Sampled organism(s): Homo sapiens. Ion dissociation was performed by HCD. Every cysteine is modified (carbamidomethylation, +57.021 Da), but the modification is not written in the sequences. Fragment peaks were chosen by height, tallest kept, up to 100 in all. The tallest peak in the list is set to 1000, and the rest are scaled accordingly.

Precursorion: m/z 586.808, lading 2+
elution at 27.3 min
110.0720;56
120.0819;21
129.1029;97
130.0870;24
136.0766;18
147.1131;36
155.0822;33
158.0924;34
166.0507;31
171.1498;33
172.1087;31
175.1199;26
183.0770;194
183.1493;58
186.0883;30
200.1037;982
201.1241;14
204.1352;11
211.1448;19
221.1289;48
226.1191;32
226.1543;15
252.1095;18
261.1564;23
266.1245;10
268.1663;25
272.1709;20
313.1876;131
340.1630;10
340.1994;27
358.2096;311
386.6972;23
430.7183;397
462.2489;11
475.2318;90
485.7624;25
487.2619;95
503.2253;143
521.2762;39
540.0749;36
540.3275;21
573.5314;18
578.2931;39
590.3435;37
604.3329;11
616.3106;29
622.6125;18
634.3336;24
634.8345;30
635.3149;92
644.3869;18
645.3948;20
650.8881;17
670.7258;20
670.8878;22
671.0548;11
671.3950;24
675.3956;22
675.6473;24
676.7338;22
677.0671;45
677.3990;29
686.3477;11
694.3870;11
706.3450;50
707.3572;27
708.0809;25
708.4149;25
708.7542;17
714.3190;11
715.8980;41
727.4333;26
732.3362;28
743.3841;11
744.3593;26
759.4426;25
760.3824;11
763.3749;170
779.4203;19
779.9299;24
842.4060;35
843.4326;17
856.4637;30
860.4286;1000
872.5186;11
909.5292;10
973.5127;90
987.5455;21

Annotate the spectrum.
| m/z | ion |
|---|---|
| 129.1029 | y1-H2O+ |
| 130.0870 | y1-NH3+ |
| 136.0766 | imm(Y) |
| 147.1131 | y1+ |
| 155.0822 | internal PG |
| 172.1087 | a2+ |
| 183.0770 | b2-NH3+ |
| 183.1493 | internal LP-CO |
| 186.0883 | internal GAG |
| 200.1037 | b2+ |
| 204.1352 | y2+ |
| 211.1448 | internal LP |
| 226.1191 | internal PGA |
| 261.1564 | y3+ |
| 268.1663 | internal LPG |
| 313.1876 | b3+ |
| 340.1630 | internal PGAGG |
| 340.1994 | y4-H2O+ |
| 358.2096 | y4+ |
| 430.7183 | y10++ |
| 487.2619 | y11++ |
| 503.2253 | internal PGAGGY |
| 521.2762 | y5+ |
| 578.2931 | y6+ |
| 634.3336 | b8-H2O+ |
| 635.3149 | y7+ |
| 763.3749 | y9+ |
| 860.4286 | y10+ |
| 973.5127 | y11+ |

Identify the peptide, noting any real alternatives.
1. AQLPGAGGYPGGK, probability 0.99

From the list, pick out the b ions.
b2 and b3.

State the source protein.
Meiotic recombination protein DMC1/LIM15 homolog (DMC1, Q14565), residues 143 to 155.

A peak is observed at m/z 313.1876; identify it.
The ion observed at m/z 313.1876 is b3+. It represents the first 3 residues (AQL), charge 1+.

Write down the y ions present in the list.
y1, y2, y3, y4, y5, y6, y7, y9, y10 and y11.